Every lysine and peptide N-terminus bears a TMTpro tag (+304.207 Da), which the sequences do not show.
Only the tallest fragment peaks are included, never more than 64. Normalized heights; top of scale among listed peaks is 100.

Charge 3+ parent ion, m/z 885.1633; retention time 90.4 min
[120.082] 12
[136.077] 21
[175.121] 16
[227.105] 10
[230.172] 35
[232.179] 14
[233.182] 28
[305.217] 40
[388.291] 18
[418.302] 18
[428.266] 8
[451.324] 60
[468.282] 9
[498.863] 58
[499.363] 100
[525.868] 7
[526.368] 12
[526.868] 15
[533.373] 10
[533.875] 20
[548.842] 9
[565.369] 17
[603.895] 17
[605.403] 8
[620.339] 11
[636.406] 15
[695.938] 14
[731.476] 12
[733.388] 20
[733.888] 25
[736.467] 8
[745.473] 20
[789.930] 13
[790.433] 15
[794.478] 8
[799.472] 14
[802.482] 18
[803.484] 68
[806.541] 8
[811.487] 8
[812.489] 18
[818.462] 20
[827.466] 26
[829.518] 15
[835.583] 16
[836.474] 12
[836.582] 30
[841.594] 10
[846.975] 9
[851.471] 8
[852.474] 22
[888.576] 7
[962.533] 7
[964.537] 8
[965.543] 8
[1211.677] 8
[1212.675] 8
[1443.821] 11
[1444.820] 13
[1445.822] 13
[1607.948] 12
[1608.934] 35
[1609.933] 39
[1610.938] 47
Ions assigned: 451.32: y1; 565.37: y2; 636.41: y3; 799.47: y4; 962.53: y5; 620.34: b7^2; 733.39: b9^2; 789.93: b10^2; 120.08: immonium F; 136.08: immonium Y; 305.22: whole tag; 733.89: b9^2 isotope; 790.43: b10^2 isotope
Best match: RHPYFYAPELLYYANK, 0.99
Modifications: only the fixed ones | Formula: C116[13C]14H187N25[15N]4O30 | Monoisotopic mass: 2652.4350 Da | Precursor error: +12.5 ppm | Matched intensity: 22% | Protein match: Albumin (ALB, P02769) | Protein's organism: Bos taurus | Precursor neutral mass: 2652.468 Da | Residues whose order the peaks leave open: R1-A7, P8-E9

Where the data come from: Sample from Mus musculus. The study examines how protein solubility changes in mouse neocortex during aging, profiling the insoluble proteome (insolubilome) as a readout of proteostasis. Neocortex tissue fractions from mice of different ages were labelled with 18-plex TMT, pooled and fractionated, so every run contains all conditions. Recorded for this sample: run type: fraction series; material: neocortex; fraction: basic pH fraction 30. The protease here was trypsin. Instrument = Orbitrap Exploris 480; fragmentation = HCD.